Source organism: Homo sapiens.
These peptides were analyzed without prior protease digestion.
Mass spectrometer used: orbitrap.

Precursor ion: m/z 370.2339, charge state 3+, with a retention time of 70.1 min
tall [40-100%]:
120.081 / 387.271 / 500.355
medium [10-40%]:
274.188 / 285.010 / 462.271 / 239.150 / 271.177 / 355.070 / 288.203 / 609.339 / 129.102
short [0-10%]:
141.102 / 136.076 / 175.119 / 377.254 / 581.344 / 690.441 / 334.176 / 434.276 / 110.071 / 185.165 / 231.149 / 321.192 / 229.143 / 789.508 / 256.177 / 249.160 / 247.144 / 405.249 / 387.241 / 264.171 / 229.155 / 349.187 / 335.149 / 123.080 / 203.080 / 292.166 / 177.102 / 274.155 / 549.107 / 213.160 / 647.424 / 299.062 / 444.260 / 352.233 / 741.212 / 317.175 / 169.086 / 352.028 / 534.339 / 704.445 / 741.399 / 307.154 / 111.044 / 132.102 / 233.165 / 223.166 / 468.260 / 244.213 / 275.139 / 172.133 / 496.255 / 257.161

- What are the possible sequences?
  KYIGFLVRL (high)

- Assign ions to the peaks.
  120.081: imm(F) | 132.102: y1 | 136.076: imm(Y) | 185.165: internal-LV-28 | 213.160: internal-LV | 256.177: internal-VR | 264.171: a2 | 271.177: y2-17 | 274.155: b2-18 | 275.139: b2-17 | 288.203: y2 | 292.166: b2 | 334.176: internal-YIG | 377.254: a3 | 387.241: b3-18 | 387.271: y3 | 405.249: b3 | 434.276: a4 | 444.260: b4-18 | 462.271: b4 | 500.355: y4 | 581.344: a5 | 609.339: b5 | 647.424: y5 | 704.445: y6

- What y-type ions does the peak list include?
  y1, y2, y3, y4, y5 and y6.